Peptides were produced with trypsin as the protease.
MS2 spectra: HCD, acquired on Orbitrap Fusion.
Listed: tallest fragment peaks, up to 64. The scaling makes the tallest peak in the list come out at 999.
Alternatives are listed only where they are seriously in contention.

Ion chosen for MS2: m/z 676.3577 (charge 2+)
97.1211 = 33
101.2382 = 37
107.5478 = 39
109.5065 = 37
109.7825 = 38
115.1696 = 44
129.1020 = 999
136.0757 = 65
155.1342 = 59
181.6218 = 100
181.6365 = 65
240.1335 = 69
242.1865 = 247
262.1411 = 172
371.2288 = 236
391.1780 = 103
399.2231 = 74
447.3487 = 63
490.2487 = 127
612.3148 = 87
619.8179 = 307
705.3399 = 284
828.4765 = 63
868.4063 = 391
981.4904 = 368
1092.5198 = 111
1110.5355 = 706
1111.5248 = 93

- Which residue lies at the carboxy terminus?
  Lysine (K).

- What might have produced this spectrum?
  LKELYSQVEDK, 0.99

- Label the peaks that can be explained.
  y2: 262.1411
y3: 391.1780
y4: 490.2487
y6: 705.3399
y7: 868.4063
y8: 981.4904
y9: 1110.5355
y10^2: 619.8179
b2: 242.1865
b3: 371.2288
y1-H2O: 129.1020
y9-H2O: 1092.5198
Imm-Y: 136.0757

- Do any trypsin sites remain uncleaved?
  Total missed: 1 (after K2).

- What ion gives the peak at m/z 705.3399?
  The ion observed at m/z 705.3399 is y6. It represents the last 6 residues (SQVEDK), charge 1+.

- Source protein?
  Magnesium-chelatase subunit ChlH, chloroplastic (CHLH, Q9FNB0), residues 1365 to 1375.

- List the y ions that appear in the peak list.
  y2, y3, y4, y6, y7, y8, y9 and y10.